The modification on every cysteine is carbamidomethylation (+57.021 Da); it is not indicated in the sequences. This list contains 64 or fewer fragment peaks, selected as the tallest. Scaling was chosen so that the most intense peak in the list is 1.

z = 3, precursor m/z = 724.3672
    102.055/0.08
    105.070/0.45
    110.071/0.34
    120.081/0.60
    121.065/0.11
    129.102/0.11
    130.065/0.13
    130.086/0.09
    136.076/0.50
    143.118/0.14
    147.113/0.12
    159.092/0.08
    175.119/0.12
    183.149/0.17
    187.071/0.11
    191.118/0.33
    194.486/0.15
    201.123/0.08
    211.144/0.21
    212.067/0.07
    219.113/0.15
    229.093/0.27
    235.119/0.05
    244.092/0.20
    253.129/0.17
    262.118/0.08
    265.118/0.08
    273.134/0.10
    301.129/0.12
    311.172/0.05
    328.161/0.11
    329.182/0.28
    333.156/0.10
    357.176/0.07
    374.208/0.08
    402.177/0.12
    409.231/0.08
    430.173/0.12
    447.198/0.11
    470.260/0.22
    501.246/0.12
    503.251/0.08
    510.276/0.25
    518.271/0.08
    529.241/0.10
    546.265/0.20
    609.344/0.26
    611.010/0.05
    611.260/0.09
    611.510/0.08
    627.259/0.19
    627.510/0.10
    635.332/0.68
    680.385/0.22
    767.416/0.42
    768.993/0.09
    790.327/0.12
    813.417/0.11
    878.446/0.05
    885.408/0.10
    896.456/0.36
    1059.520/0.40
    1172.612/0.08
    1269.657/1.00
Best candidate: AFNNVGEGIPLYESAVTRPH
Assignment confidence: near certain, 99%
Close rivals: none
Elemental formula: C97H147N27O30 | Calculated mass: 2170.0807 Da | Share of listed intensity explained: 71% | Backbone bonds with an ion: 14 of 19 | Organism: Homo sapiens | Measured neutral mass: 2170.080 Da | Stretches of unproven order: A1-F2, G6-I9, P19-H20
Assigned peaks:
m/z 102.055: Imm-E
m/z 110.071: Imm-H
m/z 120.081: Imm-F
m/z 136.076: Imm-Y
m/z 183.149: int(IP-CO)
m/z 187.071: int(GE)
m/z 191.118: a2
m/z 201.123: int(VT)
m/z 211.144: int(IP)
m/z 219.113: b2
m/z 229.093: int(NN)
m/z 235.119: y2-H2O
m/z 244.092: int(GEG)
m/z 253.129: y2
m/z 262.118: int(FN)
m/z 328.161: int(NNV)
m/z 333.156: b3
m/z 357.176: int(GEGI)
m/z 374.208: int(PLY)
m/z 409.231: y3
m/z 430.173: b4-NH3
m/z 447.198: b4
m/z 503.251: int(PLYE)
m/z 510.276: y4
m/z 518.271: a5
m/z 529.241: b5-NH3
m/z 546.265: b5
m/z 609.344: y5
m/z 635.332: y11^2+
m/z 680.385: y6
m/z 767.416: y7
m/z 813.417: y15^2+
m/z 878.446: y8-H2O
m/z 885.408: b9-NH3
m/z 896.456: y8
m/z 1059.520: y9
m/z 1172.612: y10
m/z 1269.657: y11

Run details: This one is from Homo sapiens. Sample conditions: extract: depleted plasma, basic reversed-phase peptide fraction; fraction: 2. Fragmented by HCD.